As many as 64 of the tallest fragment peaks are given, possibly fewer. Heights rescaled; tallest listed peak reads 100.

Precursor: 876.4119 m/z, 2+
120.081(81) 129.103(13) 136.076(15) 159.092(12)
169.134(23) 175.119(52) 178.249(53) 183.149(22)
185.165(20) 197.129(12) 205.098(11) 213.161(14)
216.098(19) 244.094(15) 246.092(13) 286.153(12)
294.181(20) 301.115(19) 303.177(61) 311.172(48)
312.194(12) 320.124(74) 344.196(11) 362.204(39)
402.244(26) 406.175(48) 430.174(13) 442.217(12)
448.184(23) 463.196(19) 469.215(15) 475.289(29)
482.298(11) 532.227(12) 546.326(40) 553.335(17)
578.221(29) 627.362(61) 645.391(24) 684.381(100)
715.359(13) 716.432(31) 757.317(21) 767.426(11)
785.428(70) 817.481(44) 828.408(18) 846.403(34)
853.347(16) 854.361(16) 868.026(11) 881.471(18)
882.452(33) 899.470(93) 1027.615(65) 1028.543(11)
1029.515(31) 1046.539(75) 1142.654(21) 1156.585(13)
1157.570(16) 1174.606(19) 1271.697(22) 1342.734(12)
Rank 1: (pyro)-QFFGDQFNTGPQVQR
Confidence: confident
Modifications: cyclisation to pyroglutamate on the N-terminus
Elemental formula: C79H110N22O24
Matched intensity: 57%
Bond coverage: 11 of 14
Precursor neutral mass: 1750.809 Da
Order not fixed by the main ion series: Q1-F3, P11-Q12
Ions assigned:
* 684.381 = y6
* 899.470 = y8
* 120.081 = imm. F
* 1046.539 = y9
* 320.124 = int. FGD
* 785.428 = y7
* 303.177 = y2
* 627.362 = y5
* 175.119 = y1
* 406.175 = b3
* 882.452 = y8-NH3
* 1029.515 = y9-NH3
* 578.221 = b5
* 402.244 = y3
* 448.184 = int. FGDQ
* 463.196 = b4
* 216.098 = int. NT
* 1174.606 = y10
* 301.115 = int. GDQ
* 881.471 = y8-H2O
* 1157.570 = y10-NH3
* 853.347 = b7
* 244.094 = int. DQ
* 1156.585 = y10-H2O
* 286.153 = y2-NH3
* 1028.543 = y9-H2O
* 205.098 = int. FG
* 767.426 = y7-H2O

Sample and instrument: Species sampled: Moorella thermoacetica ATCC 39073. The sample: strain: ATCC 39073. Protease for the digest: trypsin. Instrument = Orbitrap Fusion Lumos; fragmentation = HCD.